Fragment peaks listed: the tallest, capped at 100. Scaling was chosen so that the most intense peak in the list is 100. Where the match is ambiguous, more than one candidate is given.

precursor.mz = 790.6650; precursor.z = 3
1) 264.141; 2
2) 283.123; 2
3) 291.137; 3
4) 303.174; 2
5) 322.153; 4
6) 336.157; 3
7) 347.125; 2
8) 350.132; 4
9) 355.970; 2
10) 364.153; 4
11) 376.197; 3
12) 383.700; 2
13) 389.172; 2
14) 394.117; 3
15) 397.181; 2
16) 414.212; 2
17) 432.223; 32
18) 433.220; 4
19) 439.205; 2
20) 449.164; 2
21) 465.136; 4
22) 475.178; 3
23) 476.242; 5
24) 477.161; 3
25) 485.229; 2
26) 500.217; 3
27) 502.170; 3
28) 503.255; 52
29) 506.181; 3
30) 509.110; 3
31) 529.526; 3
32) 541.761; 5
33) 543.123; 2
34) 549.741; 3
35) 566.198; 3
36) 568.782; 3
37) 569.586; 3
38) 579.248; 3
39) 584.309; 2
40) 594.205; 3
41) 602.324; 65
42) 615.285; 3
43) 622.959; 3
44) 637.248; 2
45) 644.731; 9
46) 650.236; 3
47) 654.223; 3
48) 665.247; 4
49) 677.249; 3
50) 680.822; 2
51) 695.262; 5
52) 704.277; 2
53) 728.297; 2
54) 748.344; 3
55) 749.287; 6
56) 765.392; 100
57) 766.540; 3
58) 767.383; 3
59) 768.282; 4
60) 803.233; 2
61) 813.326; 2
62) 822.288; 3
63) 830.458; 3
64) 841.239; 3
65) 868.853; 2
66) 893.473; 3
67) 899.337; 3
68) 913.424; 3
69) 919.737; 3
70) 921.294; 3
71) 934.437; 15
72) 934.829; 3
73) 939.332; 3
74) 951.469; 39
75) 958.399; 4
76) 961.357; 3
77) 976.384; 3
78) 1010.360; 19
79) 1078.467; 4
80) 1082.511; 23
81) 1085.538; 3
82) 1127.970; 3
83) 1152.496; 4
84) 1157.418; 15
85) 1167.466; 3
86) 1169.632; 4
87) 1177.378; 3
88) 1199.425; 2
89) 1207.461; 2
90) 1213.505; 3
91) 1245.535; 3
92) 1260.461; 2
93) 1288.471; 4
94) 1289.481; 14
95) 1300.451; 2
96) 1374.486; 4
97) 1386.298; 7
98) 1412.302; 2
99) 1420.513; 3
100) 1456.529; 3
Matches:
  AEN[Deamidated]DYATEDFMMWYVAEQR - 90%
PTMs: deamidation on N3
Theoretical neutral mass: 2368.9616 Da
Precursor error: +4.9 ppm
Share of listed intensity explained: 61%
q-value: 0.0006
Protein's organism: Flavobacterium johnsoniae
Observed mass: 2368.973 Da
Ions assigned: 303.174 -> y(2), 336.157 -> internal YAT, 414.212 -> y(3)-H2O, 432.223 -> y(3), 476.242 -> y(7)++, 503.255 -> y(4), 541.761 -> y(8)++, 584.309 -> y(5)-H2O, 594.205 -> b(5), 602.324 -> y(5), 637.248 -> a(6), 665.247 -> b(6), 680.822 -> y(10)++, 765.392 -> y(6), 934.437 -> y(7)-NH3, 951.469 -> y(7), 1010.360 -> b(9), 1082.511 -> y(8), 1157.418 -> b(10), 1288.471 -> b(11)

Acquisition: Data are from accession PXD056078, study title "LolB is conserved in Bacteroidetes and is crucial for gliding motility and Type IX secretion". The sample was prepared from Flavobacterium johnsoniae. Protease used: trypsin. Instrument used: timsTOF Pro.